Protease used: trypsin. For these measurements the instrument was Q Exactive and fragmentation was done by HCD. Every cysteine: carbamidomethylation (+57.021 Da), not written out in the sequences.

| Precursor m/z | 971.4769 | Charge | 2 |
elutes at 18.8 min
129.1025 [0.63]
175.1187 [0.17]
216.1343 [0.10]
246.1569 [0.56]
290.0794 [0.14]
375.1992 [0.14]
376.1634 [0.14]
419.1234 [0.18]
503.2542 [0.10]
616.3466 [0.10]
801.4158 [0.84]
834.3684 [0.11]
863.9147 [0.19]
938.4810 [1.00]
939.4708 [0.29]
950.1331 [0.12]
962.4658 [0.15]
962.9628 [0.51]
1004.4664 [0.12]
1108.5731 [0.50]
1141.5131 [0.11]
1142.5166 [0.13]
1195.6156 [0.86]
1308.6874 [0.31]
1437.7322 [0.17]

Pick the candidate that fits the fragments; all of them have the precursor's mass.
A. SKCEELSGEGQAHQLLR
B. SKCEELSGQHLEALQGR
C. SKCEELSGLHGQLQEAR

Answer: C (SKCEELSGLHGQLQEAR). The matched b and y ions number 9 for A, 9 for B and 17 for C.

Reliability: 0.99
Fragment matches: 175.1187 [y1], 216.1343 [b2], 246.1569 [y2], 290.0794 [internal-CE], 375.1992 [y3], 376.1634 [b3], 419.1234 [internal-CEE], 503.2542 [y4], 616.3466 [y5], 801.4158 [y7], 834.3684 [b7], 863.9147 [y15 2+], 938.4810 [y8], 962.4658 [prec-H2O 2+], 962.9628 [prec-NH3 2+], 1004.4664 [b9], 1108.5731 [y10], 1141.5131 [b10], 1142.5166 [b10 isotope], 1195.6156 [y11], 1308.6874 [y12], 1437.7322 [y13]